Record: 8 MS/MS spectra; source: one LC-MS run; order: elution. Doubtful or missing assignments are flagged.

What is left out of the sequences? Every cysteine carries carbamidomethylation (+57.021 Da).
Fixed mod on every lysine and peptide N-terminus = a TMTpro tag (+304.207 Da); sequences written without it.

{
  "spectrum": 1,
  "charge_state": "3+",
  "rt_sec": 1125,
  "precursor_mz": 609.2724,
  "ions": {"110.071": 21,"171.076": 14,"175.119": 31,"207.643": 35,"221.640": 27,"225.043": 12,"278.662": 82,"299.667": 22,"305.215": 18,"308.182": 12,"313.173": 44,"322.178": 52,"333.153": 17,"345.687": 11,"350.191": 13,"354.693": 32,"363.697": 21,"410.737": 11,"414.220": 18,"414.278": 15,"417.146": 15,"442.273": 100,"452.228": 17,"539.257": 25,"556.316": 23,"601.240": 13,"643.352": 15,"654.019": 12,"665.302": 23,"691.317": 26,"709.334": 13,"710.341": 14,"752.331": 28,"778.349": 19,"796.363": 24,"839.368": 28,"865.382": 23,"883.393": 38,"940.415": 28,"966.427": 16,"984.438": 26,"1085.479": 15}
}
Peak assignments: 175.119 y_1, 452.228 y_4, 539.257 y_5, 442.273 b_1, 221.640 b_1²⁺, 556.316 b_2, 278.662 b_2²⁺, 643.352 b_3, 322.178 b_3²⁺, 796.363 y_8-H3PO4, 883.393 y_9-H3PO4, 984.438 y_10-H3PO4, 1085.479 y_11-H3PO4, 313.173 b_3-H2O²⁺, 363.697 b_4-H2O²⁺, 414.220 b_5-H2O²⁺, 414.278 a_1, 110.071 imm H, 305.215 whole tag
Suggested sequence: HNSTTSSTS[+79.9663]SGGYR
Confidence in the match: moderate, 65%
Other candidates: HNSTTSST[+79.9663]SSGGYR, very weak, 20%; HNSTTSS[+79.9663]TSSGGYR, very weak, 5%; HNSTTSSTSS[+79.9663]GGYR, very weak, 5%

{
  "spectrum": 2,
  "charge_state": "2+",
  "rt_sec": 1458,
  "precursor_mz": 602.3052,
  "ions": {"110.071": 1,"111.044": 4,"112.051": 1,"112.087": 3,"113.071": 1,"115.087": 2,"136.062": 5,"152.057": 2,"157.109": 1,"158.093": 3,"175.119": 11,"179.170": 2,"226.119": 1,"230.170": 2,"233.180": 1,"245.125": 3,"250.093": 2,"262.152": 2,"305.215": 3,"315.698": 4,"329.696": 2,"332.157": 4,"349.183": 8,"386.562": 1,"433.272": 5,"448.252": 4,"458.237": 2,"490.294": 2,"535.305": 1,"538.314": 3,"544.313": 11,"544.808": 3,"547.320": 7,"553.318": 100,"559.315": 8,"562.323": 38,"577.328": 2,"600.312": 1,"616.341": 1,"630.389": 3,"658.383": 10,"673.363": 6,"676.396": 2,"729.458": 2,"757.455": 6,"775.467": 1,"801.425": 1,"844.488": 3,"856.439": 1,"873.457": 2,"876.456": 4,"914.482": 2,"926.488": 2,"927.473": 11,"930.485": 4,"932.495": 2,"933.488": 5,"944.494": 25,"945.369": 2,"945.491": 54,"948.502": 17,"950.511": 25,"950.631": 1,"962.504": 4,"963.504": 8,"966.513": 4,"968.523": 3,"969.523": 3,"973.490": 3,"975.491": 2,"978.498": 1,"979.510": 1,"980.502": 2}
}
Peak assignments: 175.119 y_1, 262.152 y_2, 349.183 y_3, 448.252 y_4, 547.320 y_5, 433.272 b_1, 490.294 b_2, 157.109 y_1-H2O, 158.093 y_1-NH3, 245.125 y_2-NH3, 332.157 y_3-NH3, 616.341 y_6-H3PO4, 673.363 y_7-H3PO4, 559.315 b_3-H3PO4, 658.383 b_4-H3PO4, 757.455 b_5-H3PO4, 844.488 b_6-H3PO4, 553.318 prec-H3PO4²⁺, 112.087 imm R-NH3, 305.215 whole tag
Suggested sequence: QGS[+79.9663]VVSSR
Confidence in the match: very strong, 99%
Theoretical neutral mass: 1202.5981 Da | Explained intensity: 40%

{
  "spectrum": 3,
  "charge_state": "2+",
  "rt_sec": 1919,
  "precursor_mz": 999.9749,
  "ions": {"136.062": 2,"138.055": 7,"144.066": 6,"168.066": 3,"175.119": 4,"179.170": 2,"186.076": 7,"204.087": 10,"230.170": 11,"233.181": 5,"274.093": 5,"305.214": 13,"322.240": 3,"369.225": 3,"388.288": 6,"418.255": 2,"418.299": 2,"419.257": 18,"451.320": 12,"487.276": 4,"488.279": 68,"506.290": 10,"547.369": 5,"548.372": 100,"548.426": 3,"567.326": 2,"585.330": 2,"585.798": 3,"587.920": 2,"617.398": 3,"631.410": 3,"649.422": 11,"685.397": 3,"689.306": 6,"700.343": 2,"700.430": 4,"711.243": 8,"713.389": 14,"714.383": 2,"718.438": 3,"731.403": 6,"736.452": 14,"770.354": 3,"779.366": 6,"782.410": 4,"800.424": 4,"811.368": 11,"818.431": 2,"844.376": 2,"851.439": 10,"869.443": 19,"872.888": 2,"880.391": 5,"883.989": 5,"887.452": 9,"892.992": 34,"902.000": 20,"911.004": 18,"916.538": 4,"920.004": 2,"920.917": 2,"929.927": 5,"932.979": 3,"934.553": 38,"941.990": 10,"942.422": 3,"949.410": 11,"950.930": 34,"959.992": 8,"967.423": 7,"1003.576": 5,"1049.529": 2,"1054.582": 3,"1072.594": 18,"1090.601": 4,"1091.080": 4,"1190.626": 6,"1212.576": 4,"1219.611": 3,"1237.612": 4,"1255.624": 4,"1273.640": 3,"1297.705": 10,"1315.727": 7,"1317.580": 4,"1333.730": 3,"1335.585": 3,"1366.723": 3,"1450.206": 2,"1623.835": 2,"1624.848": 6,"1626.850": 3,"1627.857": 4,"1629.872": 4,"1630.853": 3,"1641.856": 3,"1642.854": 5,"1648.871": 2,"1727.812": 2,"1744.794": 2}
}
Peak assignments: 451.320 y_1, 548.372 y_2, 649.422 y_3, 736.452 y_4, 934.553 y_6, 419.257 b_1, 811.368 b_4, 631.410 y_3-H2O, 718.438 y_4-H2O, 916.538 y_6-H2O, 1003.576 y_7-H3PO4, 1090.601 y_8-H3PO4, 1315.727 y_10-H3PO4, 488.279 b_2-H3PO4, 585.330 b_3-H3PO4, 713.389 b_4-H3PO4, 800.424 b_5-H3PO4, 880.391 b_5-H2O, 967.423 b_6-H3PO4, 305.214 whole tag
Suggested sequence: NS[+79.9663]PQSS[+79.9663]PTSTPK
Confidence in the match: very strong, 98%
Theoretical neutral mass: 1997.9357 Da | Explained intensity: 42%

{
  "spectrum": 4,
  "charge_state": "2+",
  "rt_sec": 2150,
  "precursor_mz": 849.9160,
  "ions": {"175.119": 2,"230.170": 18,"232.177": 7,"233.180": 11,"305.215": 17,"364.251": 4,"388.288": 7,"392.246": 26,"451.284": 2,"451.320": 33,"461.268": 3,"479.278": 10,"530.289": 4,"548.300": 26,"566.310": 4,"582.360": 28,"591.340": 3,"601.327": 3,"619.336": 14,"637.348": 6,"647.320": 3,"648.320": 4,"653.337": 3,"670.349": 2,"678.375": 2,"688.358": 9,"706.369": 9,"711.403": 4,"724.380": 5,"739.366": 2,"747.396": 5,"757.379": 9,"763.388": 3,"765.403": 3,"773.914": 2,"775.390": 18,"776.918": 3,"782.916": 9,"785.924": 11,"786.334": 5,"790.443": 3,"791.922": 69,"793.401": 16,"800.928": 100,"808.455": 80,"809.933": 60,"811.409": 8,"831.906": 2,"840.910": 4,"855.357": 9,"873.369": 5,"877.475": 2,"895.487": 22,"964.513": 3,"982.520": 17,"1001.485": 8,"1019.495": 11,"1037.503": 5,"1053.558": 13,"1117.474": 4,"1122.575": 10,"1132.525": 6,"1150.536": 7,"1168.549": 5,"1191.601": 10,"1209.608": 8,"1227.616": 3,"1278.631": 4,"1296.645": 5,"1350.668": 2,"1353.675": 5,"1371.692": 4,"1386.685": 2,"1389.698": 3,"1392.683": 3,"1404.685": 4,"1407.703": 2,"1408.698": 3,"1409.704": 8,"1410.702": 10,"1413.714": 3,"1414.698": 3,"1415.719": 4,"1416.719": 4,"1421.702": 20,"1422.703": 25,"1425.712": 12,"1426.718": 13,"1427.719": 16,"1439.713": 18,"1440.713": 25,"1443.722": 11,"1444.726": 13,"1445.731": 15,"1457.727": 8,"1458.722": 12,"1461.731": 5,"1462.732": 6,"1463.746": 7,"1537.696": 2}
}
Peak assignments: 451.320 y_1, 582.360 y_2, 711.403 y_3, 808.455 y_4, 895.487 y_5, 982.520 y_6, 1053.558 y_7, 392.246 b_1, 479.278 b_2, 1117.474 b_8, 790.443 y_4-H2O, 877.475 y_5-H2O, 964.513 y_6-H2O, 1122.575 y_8-H3PO4, 1209.608 y_9-H3PO4, 461.268 b_2-H2O, 548.300 b_3-H3PO4, 619.336 b_4-H3PO4, 706.369 b_5-H3PO4, 786.334 b_5-H2O, 793.401 b_6-H3PO4, 873.369 b_6-H2O, 1019.495 b_8-H3PO4, 1150.536 b_9-H3PO4, 364.251 a_1, 451.284 a_2, 800.928 prec-H3PO4²⁺, 840.910 prec-H2O²⁺, 305.215 whole tag
Suggested sequence: SSS[+79.9663]ASSPEMK
Confidence in the match: strong, 85%
Other candidates: SSSASS[+79.9663]PEMK, very weak, 10%
Theoretical neutral mass: 1697.8192 Da | Explained intensity: 44%

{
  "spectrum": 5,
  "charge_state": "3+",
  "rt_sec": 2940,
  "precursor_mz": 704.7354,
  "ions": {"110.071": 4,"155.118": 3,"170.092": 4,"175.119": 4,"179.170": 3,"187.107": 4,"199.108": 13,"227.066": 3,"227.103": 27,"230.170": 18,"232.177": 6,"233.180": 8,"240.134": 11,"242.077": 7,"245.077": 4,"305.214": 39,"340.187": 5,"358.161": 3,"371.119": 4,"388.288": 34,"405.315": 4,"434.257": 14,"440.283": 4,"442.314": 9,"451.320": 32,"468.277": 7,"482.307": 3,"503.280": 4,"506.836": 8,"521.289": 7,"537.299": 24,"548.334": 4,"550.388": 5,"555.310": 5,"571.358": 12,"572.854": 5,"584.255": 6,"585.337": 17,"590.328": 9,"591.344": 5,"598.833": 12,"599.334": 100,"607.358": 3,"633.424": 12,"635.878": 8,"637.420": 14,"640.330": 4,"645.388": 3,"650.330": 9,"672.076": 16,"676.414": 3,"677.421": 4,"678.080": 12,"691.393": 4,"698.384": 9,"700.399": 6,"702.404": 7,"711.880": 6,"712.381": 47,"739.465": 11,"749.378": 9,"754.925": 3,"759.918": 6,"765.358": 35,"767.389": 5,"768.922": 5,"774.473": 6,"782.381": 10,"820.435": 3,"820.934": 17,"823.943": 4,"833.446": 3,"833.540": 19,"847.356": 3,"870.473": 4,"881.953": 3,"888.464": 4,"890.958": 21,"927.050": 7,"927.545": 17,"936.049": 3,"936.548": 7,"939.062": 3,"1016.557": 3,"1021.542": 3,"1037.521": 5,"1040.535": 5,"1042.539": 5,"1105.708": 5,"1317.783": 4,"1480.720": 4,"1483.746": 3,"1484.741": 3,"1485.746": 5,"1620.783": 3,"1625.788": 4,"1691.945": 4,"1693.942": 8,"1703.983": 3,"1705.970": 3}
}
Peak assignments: 451.320 y_1, 550.388 y_2, 637.420 y_3, 833.540 y_5, 633.424 y_6²⁺, 739.465 y_8²⁺, 468.277 b_1, 847.356 b_4, 640.330 b_5²⁺, 537.299 b_2-H3PO4, 749.378 b_4-H3PO4, 591.344 b_5-H3PO4²⁺, 440.283 a_1, 672.076 prec-H3PO4³⁺, 305.214 whole tag
Suggested sequence: YS[+79.9663]PDKPVSVK
Confidence in the match: very strong, 99%
Theoretical neutral mass: 2111.1849 Da | Explained intensity: 22%

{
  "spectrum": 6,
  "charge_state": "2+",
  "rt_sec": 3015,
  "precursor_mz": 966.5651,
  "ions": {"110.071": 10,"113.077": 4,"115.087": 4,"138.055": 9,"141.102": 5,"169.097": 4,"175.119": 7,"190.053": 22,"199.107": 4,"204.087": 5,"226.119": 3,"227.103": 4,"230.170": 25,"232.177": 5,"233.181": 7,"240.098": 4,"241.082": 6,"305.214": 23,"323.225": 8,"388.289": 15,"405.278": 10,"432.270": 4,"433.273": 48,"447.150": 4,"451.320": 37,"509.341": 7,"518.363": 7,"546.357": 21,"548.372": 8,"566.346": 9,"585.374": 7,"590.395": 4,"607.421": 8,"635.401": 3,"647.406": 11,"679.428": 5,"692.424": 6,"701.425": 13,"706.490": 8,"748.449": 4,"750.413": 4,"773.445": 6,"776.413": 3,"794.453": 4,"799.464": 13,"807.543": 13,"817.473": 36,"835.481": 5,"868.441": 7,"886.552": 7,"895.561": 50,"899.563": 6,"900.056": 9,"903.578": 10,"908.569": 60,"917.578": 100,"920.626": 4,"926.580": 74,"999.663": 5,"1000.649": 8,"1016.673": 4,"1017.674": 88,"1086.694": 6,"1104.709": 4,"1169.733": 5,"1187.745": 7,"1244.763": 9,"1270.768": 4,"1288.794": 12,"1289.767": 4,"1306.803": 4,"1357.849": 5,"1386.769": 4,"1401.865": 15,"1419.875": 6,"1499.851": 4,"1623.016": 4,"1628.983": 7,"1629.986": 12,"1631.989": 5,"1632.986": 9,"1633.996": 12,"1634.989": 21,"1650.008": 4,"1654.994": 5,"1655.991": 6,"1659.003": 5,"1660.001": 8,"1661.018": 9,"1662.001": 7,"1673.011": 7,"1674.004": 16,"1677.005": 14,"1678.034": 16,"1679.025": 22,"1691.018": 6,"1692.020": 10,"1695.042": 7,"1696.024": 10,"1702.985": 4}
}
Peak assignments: 451.320 y_1, 607.421 y_2, 706.490 y_3, 807.543 y_4, 920.626 y_5, 1017.674 y_6, 509.341 y_6²⁺, 1386.769 y_9, 1499.851 y_10, 433.273 b_1, 546.357 b_2, 647.406 b_3, 748.449 b_4, 590.395 y_2-NH3, 999.663 y_6-H2O, 1000.649 y_6-NH3, 1086.694 y_7-H3PO4, 1187.745 y_8-H3PO4, 1288.794 y_9-H3PO4, 1401.865 y_10-H3PO4, 817.473 b_5-H3PO4, 692.424 b_10-H3PO4²⁺, 405.278 a_1, 518.363 a_2, 917.578 prec-H3PO4²⁺, 305.214 whole tag
Suggested sequence: QITTS[+79.9663]PITVRK
Confidence in the match: very strong, 98%
Theoretical neutral mass: 1931.1102 Da | Explained intensity: 41%

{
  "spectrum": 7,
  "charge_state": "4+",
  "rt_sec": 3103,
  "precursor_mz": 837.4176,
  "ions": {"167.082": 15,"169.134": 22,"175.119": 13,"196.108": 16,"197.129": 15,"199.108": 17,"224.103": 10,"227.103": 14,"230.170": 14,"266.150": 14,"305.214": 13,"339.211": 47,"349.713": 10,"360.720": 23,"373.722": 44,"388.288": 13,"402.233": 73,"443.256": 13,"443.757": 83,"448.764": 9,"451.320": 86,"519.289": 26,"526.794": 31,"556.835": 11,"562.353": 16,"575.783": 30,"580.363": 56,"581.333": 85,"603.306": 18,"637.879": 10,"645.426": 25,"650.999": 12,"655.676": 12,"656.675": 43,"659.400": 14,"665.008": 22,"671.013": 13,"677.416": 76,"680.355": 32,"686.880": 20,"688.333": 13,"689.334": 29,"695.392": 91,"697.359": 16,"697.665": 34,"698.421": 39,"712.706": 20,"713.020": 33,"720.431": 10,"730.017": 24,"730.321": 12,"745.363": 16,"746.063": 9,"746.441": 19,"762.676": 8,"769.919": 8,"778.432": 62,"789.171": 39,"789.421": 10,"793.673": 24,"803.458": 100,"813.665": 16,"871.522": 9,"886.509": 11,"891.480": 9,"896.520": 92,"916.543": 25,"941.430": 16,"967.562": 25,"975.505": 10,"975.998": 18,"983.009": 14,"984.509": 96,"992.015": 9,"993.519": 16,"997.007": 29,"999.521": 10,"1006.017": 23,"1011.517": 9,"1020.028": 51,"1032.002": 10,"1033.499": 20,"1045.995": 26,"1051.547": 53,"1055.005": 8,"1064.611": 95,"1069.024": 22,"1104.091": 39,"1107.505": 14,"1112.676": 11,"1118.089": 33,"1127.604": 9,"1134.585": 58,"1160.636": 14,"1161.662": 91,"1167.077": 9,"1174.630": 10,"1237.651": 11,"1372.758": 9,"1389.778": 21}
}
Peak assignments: 451.320 y_1, 580.363 y_2, 677.416 y_3, 339.211 y_3²⁺, 637.879 b_8²⁺, 1389.778 b_9, 695.392 b_9²⁺, 1033.499 b_15²⁺, 689.334 b_15³⁺, 1069.024 b_16²⁺, 713.020 b_16³⁺, 745.363 b_17³⁺, 1167.077 b_18²⁺, 562.353 y_2-H2O, 659.400 y_3-H2O, 746.441 y_4-H3PO4, 373.722 y_4-H3PO4²⁺, 803.458 y_5-H3PO4, 402.233 y_5-H3PO4²⁺, 916.543 y_6-H3PO4, 556.835 y_8-H3PO4²⁺, 1372.758 b_9-NH3, 686.880 b_9-NH3²⁺, 778.432 b_11-H3PO4²⁺, 891.480 b_13-H3PO4²⁺, 984.509 b_15-H3PO4²⁺, 1020.028 b_16-H3PO4²⁺, 1118.089 b_18-H3PO4²⁺, 1174.630 b_19-H3PO4²⁺, 169.134 internal PV-CO, 197.129 internal PV, 199.108 internal PE-CO, 227.103 internal PE, 305.214 whole tag
Suggested sequence: RLEQTSVRDPS[+79.9663]PEADAPVLGS[+79.9663]PEK
Confidence in the match: very strong, 99%
Theoretical neutral mass: 3345.6504 Da | Explained intensity: 43%

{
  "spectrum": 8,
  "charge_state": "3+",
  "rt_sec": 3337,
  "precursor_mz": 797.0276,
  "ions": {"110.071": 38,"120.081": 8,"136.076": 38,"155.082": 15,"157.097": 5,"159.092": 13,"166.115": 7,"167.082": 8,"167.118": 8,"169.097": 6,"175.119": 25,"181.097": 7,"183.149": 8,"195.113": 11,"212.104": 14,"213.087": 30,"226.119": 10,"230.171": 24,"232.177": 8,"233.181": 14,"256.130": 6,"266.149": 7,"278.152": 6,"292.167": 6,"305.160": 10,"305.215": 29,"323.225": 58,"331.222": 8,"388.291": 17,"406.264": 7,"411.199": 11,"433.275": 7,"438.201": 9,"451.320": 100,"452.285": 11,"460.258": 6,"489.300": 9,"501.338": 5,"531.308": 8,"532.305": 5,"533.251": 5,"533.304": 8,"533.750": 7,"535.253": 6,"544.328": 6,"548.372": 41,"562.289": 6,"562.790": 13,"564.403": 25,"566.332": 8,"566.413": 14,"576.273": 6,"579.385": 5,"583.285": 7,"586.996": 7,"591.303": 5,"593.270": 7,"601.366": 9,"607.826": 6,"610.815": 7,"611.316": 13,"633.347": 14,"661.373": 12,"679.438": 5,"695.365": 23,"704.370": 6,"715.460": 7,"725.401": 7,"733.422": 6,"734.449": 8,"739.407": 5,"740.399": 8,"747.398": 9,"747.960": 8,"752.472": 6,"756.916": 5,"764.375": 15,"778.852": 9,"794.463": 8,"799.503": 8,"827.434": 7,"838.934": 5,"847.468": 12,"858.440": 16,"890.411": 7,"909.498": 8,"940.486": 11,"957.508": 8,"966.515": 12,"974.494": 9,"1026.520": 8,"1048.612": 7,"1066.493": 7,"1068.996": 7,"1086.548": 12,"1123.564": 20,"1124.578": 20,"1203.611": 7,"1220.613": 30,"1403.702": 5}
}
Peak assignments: 175.119 y_1, 331.222 y_2, 166.115 y_2²⁺, 305.160 y_4²⁺, 411.199 y_6²⁺, 452.285 b_1, 566.332 b_2, 695.365 b_3, 858.440 b_4, 957.508 b_5, 1086.548 b_6, 591.303 y_4-H2O, 890.411 y_7-H3PO4, 940.486 b_5-NH3, 764.375 prec-H3PO4³⁺, 120.081 imm F, 136.076 imm Y, 305.215 whole tag
Suggested sequence: FNEYVEVTDS[+79.9663]PDYDRR
Confidence in the match: strong, 95%
Theoretical neutral mass: 2388.0596 Da | Explained intensity: 21%

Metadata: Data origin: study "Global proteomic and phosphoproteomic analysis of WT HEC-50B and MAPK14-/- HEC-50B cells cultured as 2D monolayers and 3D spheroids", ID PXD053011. The sample was prepared from Homo sapiens. For digestion, trypsin was used. Acquisition details: instrument Orbitrap Exploris 480, fragmentation HCD.